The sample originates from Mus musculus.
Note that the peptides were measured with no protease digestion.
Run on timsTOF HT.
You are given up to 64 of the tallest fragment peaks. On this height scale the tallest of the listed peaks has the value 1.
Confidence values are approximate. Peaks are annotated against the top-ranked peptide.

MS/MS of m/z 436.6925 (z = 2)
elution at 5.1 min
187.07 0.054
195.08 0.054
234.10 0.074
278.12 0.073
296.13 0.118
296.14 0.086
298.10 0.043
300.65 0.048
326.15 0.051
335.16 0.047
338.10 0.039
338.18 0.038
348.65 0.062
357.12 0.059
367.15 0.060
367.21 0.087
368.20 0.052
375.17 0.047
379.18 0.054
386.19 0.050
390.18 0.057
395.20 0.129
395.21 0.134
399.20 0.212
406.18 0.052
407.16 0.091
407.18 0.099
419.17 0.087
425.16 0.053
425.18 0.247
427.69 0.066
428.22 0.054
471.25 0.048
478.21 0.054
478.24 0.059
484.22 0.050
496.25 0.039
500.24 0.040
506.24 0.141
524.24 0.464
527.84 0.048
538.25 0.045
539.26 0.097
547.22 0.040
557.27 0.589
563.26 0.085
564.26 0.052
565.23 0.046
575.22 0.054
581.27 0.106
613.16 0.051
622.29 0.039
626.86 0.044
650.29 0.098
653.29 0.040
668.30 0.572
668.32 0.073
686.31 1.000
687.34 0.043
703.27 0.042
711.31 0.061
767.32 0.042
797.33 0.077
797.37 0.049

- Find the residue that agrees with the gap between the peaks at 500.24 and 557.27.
  The difference is 57.03, which corresponds to glycine (G), residue mass 57.02.

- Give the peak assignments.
  399.20 -> y4; 500.24 -> y5 +T; 557.27 -> y6 +G; 686.31 -> y7 +E; 187.07 -> b2 +GE; 767.32 -> b8; 539.26 -> y6-H2O; 668.30 -> y7-H2O; 797.33 -> y8-H2O; 298.10 -> b3-H2O; 375.17 -> b8-H2O^2; 427.69 -> prec-H2O^2; 278.12 -> internal GTH-H2O; 296.13 -> internal GTH; 338.18 -> internal THV; 395.20 -> internal GTHV; 425.18 -> internal EGTH

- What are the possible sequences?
  GEEGTHVGS, probability 0.99

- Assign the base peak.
  The signal at m/z 686.31 is annotated y7: the last 7 residues (EGTHVGS), charge 1+.

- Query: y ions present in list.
  y4, y5, y6 and y7.

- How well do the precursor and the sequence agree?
  Theoretical m/z = 436.6909, thus error = +3.7 ppm.

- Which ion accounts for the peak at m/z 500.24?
  At m/z 500.24 the ion is y5, which denotes the last 5 residues (THVGS), charge 1+.